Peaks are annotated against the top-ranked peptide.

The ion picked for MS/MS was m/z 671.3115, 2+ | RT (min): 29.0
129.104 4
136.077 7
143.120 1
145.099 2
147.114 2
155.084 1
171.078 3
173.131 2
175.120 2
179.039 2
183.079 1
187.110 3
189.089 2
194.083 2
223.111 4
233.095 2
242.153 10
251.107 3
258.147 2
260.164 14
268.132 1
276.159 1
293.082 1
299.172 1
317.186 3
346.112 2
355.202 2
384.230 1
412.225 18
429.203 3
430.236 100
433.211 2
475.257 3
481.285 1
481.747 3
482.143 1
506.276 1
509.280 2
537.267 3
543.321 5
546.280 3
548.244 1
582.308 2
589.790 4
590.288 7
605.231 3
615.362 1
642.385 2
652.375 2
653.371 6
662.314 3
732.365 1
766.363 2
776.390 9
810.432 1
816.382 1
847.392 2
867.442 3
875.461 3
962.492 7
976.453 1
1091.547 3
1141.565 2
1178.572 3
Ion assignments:
776.390 y6
136.077 Y immonium
962.492 y8
590.288 y5
129.104 y1-H2O
223.111 a2
589.790 y10++
875.461 y7
1178.572 y10
475.257 y4
1091.547 y9
546.280 y9++
662.314 p-H2O++
251.107 b2
481.747 y8++
537.267 y9-H2O++
147.114 y1
233.095 b2-H2O
258.147 y2-H2O
548.244 b5-H2O
276.159 y2
Rank 1: YSESVK[Carboxymethyl]DAQEK (0.75)
Precursor neutral mass: 1340.608 Da

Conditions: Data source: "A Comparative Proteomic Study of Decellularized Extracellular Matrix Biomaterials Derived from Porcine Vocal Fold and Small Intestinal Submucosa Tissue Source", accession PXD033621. The sample is from Sus scrofa. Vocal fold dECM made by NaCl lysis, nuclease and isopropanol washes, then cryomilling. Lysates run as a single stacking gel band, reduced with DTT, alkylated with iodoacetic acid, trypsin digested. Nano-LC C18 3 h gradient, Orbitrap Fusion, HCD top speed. Experimental condition: material: small intestinal submucosa; treatment: decellularized (commercial). Enzyme used for proteolysis: trypsin. Measured on Orbitrap Fusion.